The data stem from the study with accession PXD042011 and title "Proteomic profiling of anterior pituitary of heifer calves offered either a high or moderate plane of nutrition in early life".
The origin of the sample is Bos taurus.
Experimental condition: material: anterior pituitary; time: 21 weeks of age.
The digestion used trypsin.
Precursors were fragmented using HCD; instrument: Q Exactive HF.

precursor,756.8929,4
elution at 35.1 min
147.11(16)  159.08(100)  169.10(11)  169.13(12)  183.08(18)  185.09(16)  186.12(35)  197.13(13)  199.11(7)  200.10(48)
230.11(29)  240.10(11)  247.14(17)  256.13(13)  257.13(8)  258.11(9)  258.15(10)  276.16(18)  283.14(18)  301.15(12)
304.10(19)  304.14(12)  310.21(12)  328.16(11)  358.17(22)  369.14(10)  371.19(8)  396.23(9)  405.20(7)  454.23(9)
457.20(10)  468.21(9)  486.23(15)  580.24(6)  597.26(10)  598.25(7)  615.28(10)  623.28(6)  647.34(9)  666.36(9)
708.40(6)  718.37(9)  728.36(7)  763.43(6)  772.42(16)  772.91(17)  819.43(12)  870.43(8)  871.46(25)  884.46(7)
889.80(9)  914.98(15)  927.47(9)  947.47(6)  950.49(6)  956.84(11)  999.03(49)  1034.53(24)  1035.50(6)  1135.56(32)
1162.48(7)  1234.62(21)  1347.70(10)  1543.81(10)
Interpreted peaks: 147.11 y1 +K | 276.16 y2 +E | 405.20 y3 +E | 647.34 y5 +NK | 718.37 y6 +A | 819.43 y7 +T | 947.47 y8 +Q | 1135.56 y10 +TS | 1234.62 y11 +V | 1347.70 y12 +I | 1543.81 y14 +PV | 772.42 y14^2 | 871.46 y16^2 +PT | 914.98 y17^2 +S | 950.49 y18^2 +A | 999.03 y19^2 +P | 666.36 y19^3 | 889.80 y25^3 | 159.08 b2 +SA | 230.11 b3 +A | 358.17 b4 +Q | 486.23 b5 +Q | 615.28 b6 +E | 728.36 b7 +L | 258.15 y2-18 | 468.21 b5-18 | 597.26 b6-18 | 598.25 b6-17 | 169.10 int(PA) | 169.13 int(PV-28) | 185.09 int(SP) | 186.12 int(GK) | 197.13 int(PV) | 199.11 int(PT) | 200.10 int(AQ) | 240.10 int(QE-18) | 256.13 int(PAS) | 257.13 int(QQ) | 258.11 int(QE) | 301.15 int(DGK) | 310.21 int(PVI) | 328.16 int(AQQ) | 371.19 int(QEL) | 454.23 int(PASPT) | 457.20 int(AQQE)
First choice: SAAQQELDGKPASPTPVIVTSQTANKEEK
Match probability: 0.99
Runners-up: none close
PTMs: none | Chemical formula: C128H214N36O48 | Precursor error: +0.5 ppm | Intensity explained: 78% | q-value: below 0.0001 | Protein match: Coatomer subunit beta' (COPB2, P35605) | Protein positions: 847-875 | Residues the ladder does not order: S1-A2, D8-K10, P14-T15, P16-V17, T20-S21, N25-K26